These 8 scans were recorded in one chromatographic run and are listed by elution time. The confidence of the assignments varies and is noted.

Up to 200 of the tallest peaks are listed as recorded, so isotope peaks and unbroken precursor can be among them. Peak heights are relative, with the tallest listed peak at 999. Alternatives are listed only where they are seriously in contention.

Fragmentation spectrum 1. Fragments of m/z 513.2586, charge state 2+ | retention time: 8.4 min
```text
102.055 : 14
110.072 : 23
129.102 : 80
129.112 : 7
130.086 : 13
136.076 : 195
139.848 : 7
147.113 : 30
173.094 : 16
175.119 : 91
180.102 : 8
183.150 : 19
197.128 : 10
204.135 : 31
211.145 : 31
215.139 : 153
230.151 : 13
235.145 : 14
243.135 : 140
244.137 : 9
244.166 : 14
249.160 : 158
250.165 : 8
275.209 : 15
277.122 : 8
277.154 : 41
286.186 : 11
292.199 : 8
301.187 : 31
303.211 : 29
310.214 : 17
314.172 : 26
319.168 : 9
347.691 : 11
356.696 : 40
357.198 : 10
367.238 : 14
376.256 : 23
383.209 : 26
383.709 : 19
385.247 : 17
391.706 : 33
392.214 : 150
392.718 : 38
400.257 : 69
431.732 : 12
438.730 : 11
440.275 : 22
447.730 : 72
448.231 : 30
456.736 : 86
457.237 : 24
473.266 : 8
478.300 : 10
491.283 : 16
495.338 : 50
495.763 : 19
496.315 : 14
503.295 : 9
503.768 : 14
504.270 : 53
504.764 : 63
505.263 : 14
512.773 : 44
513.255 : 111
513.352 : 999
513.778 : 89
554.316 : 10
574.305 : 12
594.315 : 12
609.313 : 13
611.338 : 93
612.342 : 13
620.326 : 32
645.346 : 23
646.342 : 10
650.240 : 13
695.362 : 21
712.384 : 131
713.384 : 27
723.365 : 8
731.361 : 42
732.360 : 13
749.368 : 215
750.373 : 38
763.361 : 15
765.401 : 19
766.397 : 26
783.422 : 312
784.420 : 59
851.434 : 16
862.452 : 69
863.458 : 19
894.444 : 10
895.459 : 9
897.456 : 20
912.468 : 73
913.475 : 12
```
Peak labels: 102.055 is E immonium, 129.102 is y1-H2O, 130.086 is y1-NH3, 136.076 is Y immonium, 147.113 is y1, 249.160 is a2, 250.165 is a2 isotope, 275.209 is y2, 277.154 is b2, 376.256 is y3, 431.732 is y7 2+, 491.283 is y4, 620.326 is y5, 731.361 is y6-H2O, 732.360 is y6-H2O isotope, 749.368 is y6, 750.373 is y6 isotope, 862.452 is y7, 863.458 is y7 isotope
Putative peptide: YLEEDTKK - fairly confident

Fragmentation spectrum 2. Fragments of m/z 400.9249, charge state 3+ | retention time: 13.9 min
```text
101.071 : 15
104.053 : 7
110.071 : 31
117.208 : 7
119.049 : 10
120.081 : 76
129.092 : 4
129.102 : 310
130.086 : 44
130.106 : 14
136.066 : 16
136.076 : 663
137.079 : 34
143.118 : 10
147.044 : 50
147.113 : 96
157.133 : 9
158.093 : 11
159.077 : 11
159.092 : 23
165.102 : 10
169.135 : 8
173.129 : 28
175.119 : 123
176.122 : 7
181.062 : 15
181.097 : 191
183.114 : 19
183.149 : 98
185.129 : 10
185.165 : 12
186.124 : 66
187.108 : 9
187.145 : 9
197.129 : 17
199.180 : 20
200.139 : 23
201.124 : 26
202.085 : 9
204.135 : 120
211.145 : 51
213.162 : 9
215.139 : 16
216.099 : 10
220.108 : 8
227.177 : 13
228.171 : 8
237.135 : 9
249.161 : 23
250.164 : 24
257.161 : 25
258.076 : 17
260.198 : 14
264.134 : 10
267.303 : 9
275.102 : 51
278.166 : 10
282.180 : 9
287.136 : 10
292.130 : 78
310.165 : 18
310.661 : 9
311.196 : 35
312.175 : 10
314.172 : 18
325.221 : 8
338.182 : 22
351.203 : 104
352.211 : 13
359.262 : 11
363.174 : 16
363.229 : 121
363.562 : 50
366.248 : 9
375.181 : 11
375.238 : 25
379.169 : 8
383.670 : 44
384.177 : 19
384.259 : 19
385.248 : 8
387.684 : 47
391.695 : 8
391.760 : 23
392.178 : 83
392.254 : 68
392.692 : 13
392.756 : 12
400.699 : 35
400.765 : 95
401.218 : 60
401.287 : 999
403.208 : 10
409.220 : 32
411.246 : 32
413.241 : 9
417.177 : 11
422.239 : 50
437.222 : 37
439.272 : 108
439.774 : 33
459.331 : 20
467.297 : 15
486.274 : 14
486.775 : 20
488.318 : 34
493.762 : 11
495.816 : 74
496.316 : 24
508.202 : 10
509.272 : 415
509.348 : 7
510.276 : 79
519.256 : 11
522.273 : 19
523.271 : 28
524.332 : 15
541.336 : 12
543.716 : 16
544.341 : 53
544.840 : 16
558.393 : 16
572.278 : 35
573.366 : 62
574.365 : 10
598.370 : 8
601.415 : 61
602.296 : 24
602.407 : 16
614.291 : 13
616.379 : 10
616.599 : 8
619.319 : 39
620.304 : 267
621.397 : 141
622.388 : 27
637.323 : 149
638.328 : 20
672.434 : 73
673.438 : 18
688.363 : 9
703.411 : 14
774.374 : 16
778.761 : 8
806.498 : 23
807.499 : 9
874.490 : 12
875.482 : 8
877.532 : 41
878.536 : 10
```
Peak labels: no ion series assigned
Putative peptide: unidentified
A peptide near this m/z would explain some peaks: VSQILSR, 2+, precursor 401.74. Ions: 175.119 is y1, 187.108 is b2, 375.238 is y3, 488.318 is y4, 541.336 is b5, 616.379 is y5, 703.411 is y6

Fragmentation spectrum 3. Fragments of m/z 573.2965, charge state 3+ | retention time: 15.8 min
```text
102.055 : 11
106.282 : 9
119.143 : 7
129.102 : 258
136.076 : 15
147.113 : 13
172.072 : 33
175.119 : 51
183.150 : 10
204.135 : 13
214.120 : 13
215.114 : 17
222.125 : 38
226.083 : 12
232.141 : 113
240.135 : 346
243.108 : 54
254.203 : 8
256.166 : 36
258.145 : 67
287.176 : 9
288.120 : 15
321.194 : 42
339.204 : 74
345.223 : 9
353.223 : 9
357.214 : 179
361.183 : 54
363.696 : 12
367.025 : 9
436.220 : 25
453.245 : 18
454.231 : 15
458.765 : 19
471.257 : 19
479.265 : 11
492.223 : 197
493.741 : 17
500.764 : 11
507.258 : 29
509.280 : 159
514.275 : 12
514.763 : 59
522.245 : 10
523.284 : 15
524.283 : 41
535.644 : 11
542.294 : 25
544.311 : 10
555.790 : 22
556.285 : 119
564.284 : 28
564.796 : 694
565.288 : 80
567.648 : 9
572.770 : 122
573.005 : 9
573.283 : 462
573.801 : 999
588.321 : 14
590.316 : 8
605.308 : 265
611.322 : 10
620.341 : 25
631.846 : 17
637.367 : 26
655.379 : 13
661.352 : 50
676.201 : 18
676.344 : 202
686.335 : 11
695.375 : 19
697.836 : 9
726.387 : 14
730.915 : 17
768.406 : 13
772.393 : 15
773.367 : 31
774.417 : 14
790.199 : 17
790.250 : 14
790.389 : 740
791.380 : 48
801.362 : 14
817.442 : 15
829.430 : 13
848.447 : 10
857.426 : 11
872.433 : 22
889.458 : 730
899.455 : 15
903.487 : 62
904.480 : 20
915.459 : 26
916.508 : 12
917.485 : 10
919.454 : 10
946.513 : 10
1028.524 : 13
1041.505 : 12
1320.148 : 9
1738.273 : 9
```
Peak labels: no ion series assigned
Putative peptide: no reliable match
A peptide near this m/z would explain some peaks: EKVNALMEGR, 2+, precursor 573.80. Ions: 175.119 is y1, 232.141 is y2, 258.145 is b2, 357.214 is b3, 361.183 is y3, 471.257 is b4, 492.223 is y4, 542.294 is b5, 605.308 is y5, 655.379 is b6, 676.344 is y6, 790.389 is y7, 889.458 is y8, 915.459 is b8

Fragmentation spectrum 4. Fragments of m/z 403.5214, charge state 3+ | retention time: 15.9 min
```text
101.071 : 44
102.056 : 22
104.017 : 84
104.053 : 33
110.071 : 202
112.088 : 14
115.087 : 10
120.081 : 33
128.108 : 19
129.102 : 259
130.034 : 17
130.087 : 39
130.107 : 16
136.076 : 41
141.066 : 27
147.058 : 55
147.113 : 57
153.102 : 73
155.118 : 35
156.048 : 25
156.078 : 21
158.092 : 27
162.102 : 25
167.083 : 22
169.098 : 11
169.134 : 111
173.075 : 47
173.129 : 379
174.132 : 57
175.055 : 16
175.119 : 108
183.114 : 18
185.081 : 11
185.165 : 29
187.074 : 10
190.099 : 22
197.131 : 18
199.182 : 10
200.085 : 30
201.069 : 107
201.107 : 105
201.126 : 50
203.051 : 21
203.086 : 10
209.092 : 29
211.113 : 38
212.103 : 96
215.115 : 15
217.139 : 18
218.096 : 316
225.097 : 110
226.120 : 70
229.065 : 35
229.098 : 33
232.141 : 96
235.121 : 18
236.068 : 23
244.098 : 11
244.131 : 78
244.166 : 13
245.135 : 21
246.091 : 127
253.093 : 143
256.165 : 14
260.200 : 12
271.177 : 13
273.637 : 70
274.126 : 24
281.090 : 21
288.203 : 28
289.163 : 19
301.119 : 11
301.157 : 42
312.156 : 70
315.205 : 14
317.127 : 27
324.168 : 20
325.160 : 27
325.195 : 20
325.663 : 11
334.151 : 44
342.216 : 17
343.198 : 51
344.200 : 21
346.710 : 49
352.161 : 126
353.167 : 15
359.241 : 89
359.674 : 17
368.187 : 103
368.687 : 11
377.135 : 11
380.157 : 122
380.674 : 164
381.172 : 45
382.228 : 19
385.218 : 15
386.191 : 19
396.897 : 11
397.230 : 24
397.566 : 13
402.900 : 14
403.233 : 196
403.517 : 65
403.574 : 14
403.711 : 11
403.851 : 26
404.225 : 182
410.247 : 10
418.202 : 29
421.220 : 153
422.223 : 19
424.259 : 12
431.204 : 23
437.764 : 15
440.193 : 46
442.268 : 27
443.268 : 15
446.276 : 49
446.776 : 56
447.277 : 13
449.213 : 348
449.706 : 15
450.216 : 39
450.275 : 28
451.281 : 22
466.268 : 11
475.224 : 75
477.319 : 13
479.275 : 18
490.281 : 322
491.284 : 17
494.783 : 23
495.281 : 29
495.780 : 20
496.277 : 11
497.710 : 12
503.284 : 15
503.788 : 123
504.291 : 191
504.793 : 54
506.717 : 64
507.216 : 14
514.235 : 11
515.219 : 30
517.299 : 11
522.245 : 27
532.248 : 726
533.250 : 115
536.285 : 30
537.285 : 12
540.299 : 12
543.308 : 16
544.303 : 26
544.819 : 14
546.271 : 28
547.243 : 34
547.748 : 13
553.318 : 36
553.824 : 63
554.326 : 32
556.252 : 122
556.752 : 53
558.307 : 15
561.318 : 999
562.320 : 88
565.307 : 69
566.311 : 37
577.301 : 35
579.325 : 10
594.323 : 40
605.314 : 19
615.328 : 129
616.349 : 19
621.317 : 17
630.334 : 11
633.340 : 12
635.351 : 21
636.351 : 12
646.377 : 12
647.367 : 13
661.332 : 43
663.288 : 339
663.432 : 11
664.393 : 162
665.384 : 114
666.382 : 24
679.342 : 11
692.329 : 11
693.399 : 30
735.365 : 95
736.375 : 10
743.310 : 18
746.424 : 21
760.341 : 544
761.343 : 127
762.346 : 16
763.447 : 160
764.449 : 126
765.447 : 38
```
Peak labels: no ion series assigned
Putative peptide: unassigned

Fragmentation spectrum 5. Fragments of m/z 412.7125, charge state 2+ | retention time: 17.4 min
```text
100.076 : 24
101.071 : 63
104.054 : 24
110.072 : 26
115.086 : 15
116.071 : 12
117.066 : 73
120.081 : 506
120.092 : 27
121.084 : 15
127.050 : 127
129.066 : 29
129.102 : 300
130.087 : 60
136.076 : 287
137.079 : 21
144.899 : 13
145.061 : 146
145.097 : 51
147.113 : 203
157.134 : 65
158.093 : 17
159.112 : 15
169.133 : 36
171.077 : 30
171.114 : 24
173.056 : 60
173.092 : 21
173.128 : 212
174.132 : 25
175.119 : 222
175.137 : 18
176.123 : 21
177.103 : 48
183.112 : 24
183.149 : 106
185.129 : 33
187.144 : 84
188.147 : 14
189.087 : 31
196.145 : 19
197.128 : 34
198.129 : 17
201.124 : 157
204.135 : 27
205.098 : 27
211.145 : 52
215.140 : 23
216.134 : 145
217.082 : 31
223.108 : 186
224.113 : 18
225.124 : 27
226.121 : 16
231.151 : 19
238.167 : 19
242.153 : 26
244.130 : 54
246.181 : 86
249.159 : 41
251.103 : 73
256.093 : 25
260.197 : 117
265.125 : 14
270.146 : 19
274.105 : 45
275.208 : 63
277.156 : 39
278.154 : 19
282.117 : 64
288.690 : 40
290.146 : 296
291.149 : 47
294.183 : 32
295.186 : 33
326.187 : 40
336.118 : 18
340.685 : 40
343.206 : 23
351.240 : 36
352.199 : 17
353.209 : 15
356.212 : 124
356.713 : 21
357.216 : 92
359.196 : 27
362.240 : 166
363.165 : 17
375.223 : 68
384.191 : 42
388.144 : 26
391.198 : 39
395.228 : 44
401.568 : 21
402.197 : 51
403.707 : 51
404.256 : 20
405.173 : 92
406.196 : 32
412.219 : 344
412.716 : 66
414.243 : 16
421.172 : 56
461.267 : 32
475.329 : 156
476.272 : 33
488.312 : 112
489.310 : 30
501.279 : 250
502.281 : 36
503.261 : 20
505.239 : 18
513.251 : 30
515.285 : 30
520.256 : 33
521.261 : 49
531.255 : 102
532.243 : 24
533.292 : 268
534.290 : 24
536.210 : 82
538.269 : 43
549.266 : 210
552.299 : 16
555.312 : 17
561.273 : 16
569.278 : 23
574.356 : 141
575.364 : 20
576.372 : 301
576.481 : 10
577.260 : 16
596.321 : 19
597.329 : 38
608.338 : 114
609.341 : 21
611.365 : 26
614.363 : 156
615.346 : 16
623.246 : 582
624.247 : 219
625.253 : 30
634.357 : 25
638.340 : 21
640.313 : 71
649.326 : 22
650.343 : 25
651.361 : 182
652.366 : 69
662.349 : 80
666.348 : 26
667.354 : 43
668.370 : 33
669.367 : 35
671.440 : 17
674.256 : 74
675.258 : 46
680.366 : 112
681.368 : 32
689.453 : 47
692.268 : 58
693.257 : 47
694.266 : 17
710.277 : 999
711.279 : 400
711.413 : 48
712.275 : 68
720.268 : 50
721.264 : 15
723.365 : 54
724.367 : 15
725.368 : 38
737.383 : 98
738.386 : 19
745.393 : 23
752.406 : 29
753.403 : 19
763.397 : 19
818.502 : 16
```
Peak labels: 117.066 is a2, 120.081 is F immonium, 121.084 is F immonium isotope, 127.050 is b2-H2O, 129.102 is y1-H2O, 130.087 is y1-NH3, 145.061 is b2, 147.113 is y1, 260.197 is y2, 340.685 is y6 2+, 357.216 is y3-H2O, 375.223 is y3, 403.707 is precursor-H2O 2+, 476.272 is y4, 515.285 is y5-H2O, 533.292 is y5, 662.349 is y6-H2O, 680.366 is y6, 681.368 is y6 isotope, 737.383 is y7, 738.386 is y7 isotope
Putative peptide: SGFGTDIK - confident
Likely co-fragmented peptide: KDGTFLTLSKK, 3+, precursor 413.24. Ions: 244.130 is b2, 275.208 is y2, 362.240 is y3, 402.197 is b4, 549.266 is b5, 576.372 is y5, 689.453 is y6, 763.397 is b7

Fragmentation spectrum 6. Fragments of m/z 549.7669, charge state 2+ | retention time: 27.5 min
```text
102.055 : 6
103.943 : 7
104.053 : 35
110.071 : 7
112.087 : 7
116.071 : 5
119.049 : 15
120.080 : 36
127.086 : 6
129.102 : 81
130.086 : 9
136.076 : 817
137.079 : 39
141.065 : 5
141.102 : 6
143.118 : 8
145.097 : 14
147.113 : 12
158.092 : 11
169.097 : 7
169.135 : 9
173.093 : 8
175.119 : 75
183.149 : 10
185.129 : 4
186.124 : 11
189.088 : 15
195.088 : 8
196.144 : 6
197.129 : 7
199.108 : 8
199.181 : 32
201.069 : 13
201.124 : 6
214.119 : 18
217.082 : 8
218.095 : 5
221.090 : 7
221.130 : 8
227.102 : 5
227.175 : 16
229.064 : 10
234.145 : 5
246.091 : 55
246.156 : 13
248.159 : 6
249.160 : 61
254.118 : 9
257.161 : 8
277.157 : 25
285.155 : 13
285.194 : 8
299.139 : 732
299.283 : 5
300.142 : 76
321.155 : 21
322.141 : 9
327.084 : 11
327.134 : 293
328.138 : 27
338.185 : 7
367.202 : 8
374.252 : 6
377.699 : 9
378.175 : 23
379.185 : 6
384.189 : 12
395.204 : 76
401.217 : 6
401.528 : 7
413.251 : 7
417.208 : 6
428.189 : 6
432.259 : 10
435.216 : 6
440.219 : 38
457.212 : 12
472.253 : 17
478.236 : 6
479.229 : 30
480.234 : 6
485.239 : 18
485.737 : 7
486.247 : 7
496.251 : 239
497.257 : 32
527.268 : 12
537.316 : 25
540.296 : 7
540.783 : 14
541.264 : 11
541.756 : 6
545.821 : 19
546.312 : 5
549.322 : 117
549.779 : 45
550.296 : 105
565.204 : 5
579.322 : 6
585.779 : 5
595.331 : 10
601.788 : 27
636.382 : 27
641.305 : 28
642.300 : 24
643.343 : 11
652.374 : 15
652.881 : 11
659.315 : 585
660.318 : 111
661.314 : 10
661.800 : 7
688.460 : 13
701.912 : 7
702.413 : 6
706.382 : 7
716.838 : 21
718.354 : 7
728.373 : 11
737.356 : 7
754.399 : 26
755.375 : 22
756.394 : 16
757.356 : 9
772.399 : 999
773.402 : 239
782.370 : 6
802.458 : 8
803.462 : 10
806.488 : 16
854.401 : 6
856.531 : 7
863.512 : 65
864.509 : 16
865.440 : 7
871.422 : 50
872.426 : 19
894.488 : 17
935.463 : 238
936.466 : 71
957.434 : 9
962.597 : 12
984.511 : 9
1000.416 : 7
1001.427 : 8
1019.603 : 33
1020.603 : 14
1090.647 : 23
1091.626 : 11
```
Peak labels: 112.087 is R-NH3 immonium, 136.076 is Y immonium, 137.079 is Y immonium isotope, 158.092 is y1-NH3, 175.119 is y1, 201.124 is internal IS, 249.160 is internal YI-CO, 277.157 is internal YI, 299.139 is a2, 300.142 is a2 isotope, 321.155 is y7-H2O 2+, 327.134 is b2, 328.138 is b2 isotope, 377.699 is y8-H2O 2+, 440.219 is b3, 641.305 is y7-H2O, 659.315 is y7, 660.318 is y7 isotope, 755.375 is y8-NH3, 772.399 is y8, 773.402 is y8 isotope, 935.463 is y9, 936.466 is y9 isotope
Putative peptide: YYISGAGDPR - tentative

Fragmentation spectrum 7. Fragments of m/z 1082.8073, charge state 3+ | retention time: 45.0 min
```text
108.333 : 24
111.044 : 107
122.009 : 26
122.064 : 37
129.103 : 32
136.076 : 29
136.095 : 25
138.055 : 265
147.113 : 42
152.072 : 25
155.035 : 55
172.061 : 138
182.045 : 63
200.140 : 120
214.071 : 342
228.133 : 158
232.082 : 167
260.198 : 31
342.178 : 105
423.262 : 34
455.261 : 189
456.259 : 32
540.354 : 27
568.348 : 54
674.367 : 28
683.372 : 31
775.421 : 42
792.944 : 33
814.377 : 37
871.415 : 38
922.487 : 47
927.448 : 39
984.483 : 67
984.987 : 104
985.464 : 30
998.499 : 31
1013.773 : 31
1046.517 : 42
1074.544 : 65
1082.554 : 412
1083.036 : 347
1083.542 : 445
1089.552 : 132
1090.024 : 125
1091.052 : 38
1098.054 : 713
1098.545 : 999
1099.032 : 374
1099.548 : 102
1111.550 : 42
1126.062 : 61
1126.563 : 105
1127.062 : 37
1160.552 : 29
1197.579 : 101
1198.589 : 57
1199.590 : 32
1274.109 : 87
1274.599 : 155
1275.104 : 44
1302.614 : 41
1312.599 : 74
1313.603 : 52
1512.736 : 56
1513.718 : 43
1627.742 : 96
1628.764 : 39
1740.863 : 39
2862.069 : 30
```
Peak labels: no ion series assigned
Putative peptide: none found

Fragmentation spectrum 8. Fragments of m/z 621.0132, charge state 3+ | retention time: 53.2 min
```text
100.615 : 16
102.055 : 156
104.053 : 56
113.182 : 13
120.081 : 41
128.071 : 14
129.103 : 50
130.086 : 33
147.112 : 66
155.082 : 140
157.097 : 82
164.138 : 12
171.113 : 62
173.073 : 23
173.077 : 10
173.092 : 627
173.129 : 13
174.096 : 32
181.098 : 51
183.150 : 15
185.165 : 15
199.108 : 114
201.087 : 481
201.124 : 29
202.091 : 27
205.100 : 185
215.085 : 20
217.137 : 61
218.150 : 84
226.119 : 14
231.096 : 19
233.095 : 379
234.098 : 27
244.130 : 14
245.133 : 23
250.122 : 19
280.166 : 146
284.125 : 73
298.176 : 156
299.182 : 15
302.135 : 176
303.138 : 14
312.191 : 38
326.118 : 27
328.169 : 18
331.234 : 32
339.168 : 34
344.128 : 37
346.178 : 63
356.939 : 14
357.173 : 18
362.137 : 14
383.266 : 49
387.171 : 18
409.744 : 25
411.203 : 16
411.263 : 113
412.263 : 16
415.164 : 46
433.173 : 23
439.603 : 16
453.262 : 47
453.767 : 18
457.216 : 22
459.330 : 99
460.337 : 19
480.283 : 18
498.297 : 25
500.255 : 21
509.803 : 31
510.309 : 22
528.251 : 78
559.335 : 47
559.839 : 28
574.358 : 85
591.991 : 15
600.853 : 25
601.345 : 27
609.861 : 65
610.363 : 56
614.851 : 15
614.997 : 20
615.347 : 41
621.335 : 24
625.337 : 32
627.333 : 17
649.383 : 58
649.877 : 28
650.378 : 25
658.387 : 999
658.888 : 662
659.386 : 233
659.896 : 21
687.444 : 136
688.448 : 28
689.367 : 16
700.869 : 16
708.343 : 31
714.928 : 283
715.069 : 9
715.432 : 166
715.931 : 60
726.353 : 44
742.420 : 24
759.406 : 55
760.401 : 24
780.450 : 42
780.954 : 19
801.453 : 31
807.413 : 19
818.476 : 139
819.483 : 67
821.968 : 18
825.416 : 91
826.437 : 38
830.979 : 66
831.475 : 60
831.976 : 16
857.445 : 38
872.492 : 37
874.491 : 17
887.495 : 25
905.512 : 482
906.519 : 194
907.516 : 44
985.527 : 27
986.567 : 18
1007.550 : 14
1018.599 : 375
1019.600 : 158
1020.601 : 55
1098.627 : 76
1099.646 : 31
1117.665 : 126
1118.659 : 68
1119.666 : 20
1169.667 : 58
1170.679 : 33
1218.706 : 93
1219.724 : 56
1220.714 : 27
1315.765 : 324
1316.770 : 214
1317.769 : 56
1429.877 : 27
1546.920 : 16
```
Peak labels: no ion series assigned
Putative peptide: unknown

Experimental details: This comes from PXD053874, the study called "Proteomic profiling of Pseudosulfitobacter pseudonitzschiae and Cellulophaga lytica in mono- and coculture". The study covers Cellulophaga lytica and Pseudosulfitobacter pseudonitzschiae. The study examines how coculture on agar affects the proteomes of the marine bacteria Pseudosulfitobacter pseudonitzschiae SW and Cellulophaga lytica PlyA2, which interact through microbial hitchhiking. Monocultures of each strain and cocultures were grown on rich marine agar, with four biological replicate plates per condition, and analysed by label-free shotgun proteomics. Sample conditions: material: cells from agar colonies; medium: RMAR agar (1.2% agar). Digestion of the proteins employed trypsin. Note that the data were acquired on Orbitrap Exploris 480 with HCD fragmentation.